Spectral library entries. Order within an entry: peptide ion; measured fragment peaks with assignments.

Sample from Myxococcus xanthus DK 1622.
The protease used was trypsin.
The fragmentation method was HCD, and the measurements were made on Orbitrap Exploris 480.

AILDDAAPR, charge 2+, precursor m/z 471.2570
255.146 109 y2-NH3+
261.157 113
266.115 41
272.171 99 y2+
277.154 50
284.125 44
325.189 43
343.209 89 y3+
363.703 40
378.204 44
379.197 41 y7++
387.196 39
395.235 165
405.215 39
405.711 47
414.247 315 y4+
424.220 185
424.881 71
425.217 57
433.222 43
439.238 49
442.884 48
443.223 70
443.559 57
448.147 56
449.230 487
449.565 423
449.898 185
461.738 173
474.270 151
486.215 40
495.221 108
509.272 36
510.274 72
513.356 86
523.275 38
529.275 354 y5+
531.783 124
537.307 76
537.771 46
546.305 36
551.762 113
557.218 57
573.287 55
587.299 76
587.800 87
596.305 93
609.295 37
624.386 38
625.376 41
631.822 98
636.814 175
642.394 141
644.300 595 y6+
655.819 47
700.367 273
754.418 72
755.407 69
757.385 999 y7+
789.462 148
797.467 43
811.404 101
828.429 54
947.531 49
Reliability: confident

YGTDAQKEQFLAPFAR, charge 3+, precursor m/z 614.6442
258.109 54 int(EQ)
276.134 57 int(QF)
283.177 61
285.155 57
311.173 53
314.208 67
322.139 80 b3+
345.141 46 int(GTDA)
393.224 83 y3+
437.168 52 b4+
473.253 61 y4-NH3+
490.277 999 y4+
499.324 84
502.228 45 b9-H2O++
502.723 48 b9-NH3++
511.236 80 b9++
512.252 44
514.783 52
533.276 58 int(KEQF)
561.314 826 y5+
562.327 188
570.764 78
575.760 56 b10-H2O++
587.342 100
603.301 39
603.832 118 y10++
605.297 45
608.976 49 precursor-NH3+++
636.270 59 b6+
639.366 77
659.361 87
667.864 54 y11++
674.399 501 y6+
697.342 49
703.386 114 y12++
703.881 115
717.389 64
760.893 180 y13++
773.398 152
808.433 73
811.420 230 y14++
821.468 244 y7+
827.501 57
830.460 45
830.922 53 y15-H2O++
831.432 143
839.930 416 y15++
844.439 155
855.434 93
893.405 50 b8+
897.547 40
898.548 155
899.531 61
915.471 183
949.530 137 y8+
950.517 81
954.568 46
969.489 55
970.479 60
1021.454 83 b9+
1028.553 43
1078.566 168 y9+
1168.532 60 b10+
1206.661 65 y10+
Reliability: confident

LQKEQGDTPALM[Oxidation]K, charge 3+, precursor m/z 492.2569
256.167 152 y5-CH4SO++
263.166 515
288.165 495 y5++
294.150 142 y2+
331.229 122
332.241 122
363.705 245
364.204 419
365.233 112
382.837 83
383.722 148
384.216 138
399.221 180
399.721 660
402.248 140
407.225 119
427.727 108
428.968 102
434.741 207
435.239 807
444.731 244
456.205 92
478.274 99 y4+
484.251 254
486.252 151 precursor-H2O+++
511.325 353 y5-CH4SO+
539.268 103
542.297 196
571.291 144
575.323 588 y5+
580.290 140
581.304 116
585.311 153 y11-CH4SO++
589.343 232
590.342 360
595.310 164
608.823 118
617.313 331 y11++
617.779 356
651.337 228
652.334 277
672.373 343
672.833 296 y12-NH3++
676.368 154 y6+
681.342 246 y12++
726.406 182
727.404 215 y7-CH4SO+
742.385 186
765.416 128
770.381 116
787.409 980
798.442 351
799.423 245
837.451 118
869.479 137
870.453 147
888.453 999
1364.308 108
Reliability: confident